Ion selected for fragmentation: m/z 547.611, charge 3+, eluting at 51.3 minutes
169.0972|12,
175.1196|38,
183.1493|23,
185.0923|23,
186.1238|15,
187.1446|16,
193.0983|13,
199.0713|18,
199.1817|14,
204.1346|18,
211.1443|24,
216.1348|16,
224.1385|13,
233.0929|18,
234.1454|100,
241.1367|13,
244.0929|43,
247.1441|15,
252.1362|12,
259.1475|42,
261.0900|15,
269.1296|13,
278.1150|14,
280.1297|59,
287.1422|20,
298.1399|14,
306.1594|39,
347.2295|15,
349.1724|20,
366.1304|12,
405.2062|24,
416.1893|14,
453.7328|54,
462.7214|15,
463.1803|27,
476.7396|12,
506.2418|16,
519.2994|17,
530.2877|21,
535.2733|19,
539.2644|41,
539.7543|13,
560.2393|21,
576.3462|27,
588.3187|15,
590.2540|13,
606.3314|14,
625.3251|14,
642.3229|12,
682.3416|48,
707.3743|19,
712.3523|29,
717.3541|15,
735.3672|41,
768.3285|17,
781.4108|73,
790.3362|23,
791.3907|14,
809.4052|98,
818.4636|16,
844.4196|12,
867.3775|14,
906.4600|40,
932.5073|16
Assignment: KVYGASEPPSYDLSK
Confidence in the match: secure
Modifications: none; Chemical formula: C74H113N17O25; Calculated monoisotopic mass: 1639.8094 Da; Matched intensity: 38%; Cleavages seen: 7 of 14; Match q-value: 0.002; Source protein: Egg-specific protein (693022, Q17219); Location: 475-489; Organism: Bombyx mori; Precursor neutral mass: 1639.811 Da; Stretches of unproven order: K1-S6, Y11-D12, S14-K15
Assigned peaks:
234.15	y2
809.41	y7
453.73	y8^2
735.37	b7
906.46	y8
712.35	y6
463.18	int. PSYD
211.14	b2-NH3
405.21	y7^2
560.24	int. PPSYD
707.37	a7
216.13	y2-H2O
347.23	y3
588.32	b6-H2O
717.35	b7-H2O
606.33	b6
625.33	y5
791.39	y7-H2O
366.13	int. SYD

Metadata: This one is from Bombyx mori. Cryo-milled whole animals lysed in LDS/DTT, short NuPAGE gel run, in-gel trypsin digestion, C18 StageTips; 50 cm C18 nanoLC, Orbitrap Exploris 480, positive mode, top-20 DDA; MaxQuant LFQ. Experimental condition: material: whole animal; time: egg, freshly laid (white); stage: egg. Protease: trypsin. The fragmentation method was HCD, and the measurements were made on Orbitrap Exploris 480.